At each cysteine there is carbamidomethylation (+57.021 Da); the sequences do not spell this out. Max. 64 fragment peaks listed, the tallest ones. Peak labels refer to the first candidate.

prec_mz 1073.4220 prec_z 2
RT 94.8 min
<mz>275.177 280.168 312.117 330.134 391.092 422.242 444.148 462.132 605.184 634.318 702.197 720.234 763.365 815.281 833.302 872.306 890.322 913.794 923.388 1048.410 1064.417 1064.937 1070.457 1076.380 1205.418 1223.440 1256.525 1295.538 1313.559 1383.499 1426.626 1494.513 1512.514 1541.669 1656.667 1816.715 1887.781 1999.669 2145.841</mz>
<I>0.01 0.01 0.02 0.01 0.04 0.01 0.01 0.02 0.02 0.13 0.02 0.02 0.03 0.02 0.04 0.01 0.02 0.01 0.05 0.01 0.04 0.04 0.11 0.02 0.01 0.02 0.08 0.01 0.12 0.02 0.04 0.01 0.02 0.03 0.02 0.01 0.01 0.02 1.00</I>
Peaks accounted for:
y3: 422.242
y5: 634.318
y6: 763.365
y7: 923.388
y8: 1070.457
y10: 1256.525
y11: 1313.559
y12: 1426.626
y13: 1541.669
y14: 1656.667
y15: 1816.715
y16: 1887.781
b3: 330.134
b5: 605.184
b7: 833.302
b8: 890.322
b10: 1076.380
b11: 1223.440
b12: 1383.499
b13: 1512.514
y11-H2O: 1295.538
b3-H2O: 312.117
b6-H2O: 702.197
b7-H2O: 815.281
b8-H2O: 872.306
b11-H2O: 1205.418
b13-H2O: 1494.513
prec-H2O^2+: 1064.417
prec: 2145.841
internal CDD: 391.092
internal ACDD: 462.132
Assignment: EEACDDLGGEFCEPDFQK
Reliability: 0.99
Error: -0.4 ppm
Explained intensity: 94%
Backbone bonds with an ion: 12 of 17

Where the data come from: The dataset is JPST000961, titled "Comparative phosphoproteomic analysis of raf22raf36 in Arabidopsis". The origin of the sample is Arabidopsis thaliana. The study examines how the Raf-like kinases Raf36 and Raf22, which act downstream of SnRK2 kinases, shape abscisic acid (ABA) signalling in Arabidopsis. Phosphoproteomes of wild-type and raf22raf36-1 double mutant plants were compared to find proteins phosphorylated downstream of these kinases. Digestion protease: trypsin. The instrument was TripleTOF 5600.